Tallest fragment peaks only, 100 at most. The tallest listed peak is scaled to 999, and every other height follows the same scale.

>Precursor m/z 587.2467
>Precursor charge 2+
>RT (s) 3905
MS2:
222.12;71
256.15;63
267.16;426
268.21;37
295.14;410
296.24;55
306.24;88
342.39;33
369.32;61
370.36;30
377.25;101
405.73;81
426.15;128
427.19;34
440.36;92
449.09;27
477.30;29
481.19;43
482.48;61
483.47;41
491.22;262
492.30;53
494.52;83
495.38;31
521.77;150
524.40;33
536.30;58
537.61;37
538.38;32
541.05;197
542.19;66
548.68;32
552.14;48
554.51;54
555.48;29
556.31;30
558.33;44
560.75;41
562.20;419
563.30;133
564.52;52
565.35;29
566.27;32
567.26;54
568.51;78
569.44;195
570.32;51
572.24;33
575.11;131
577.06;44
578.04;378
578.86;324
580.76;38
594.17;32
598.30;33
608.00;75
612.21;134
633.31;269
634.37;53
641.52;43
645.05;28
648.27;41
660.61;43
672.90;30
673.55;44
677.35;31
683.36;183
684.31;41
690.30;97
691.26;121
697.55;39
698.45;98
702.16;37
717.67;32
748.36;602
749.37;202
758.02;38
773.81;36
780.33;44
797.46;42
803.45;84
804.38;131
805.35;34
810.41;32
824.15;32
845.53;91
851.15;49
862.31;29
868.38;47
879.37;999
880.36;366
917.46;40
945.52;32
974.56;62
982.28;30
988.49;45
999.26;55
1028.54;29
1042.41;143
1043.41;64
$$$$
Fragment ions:
306.24: y2
377.25: y3
491.22: y4
562.20: y5
633.31: y6
748.36: y7
879.37: y8
440.36: y8(2+)
1042.41: y9
521.77: y9(2+)
295.14: b2
426.15: b3
541.05: b4
612.21: b5
683.36: b6
868.38: b8
862.31: y8-17
594.17: b5-18
780.33: b7-17
267.16: a2
578.04: precursor-18(2+)
427.19: b3 isotope
492.30: y4 isotope
542.19: b4 isotope
563.30: y5 isotope
634.37: y6 isotope
684.31: b6 isotope
749.37: y7 isotope
880.36: y8 isotope
1043.41: y9 isotope
Leading candidate: MYMDAANAMR [confident]
Chemical formula: C47H76N14O15S3
Mass error: +1.0 ppm
Bond coverage: 8 of 9
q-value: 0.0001
Order not fixed by the main ion series: M9-R10

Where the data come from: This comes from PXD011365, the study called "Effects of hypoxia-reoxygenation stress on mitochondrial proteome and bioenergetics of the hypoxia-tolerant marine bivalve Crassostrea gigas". The sample is from Magallana gigas. Sample details: material: gill mitochondria; extract: phosphoprotein-enriched mitochondrial proteins. Cleaved with trypsin. The spectra were recorded with CID fragmentation. Fragment masses are of low resolution, good to about 0.5 m/z.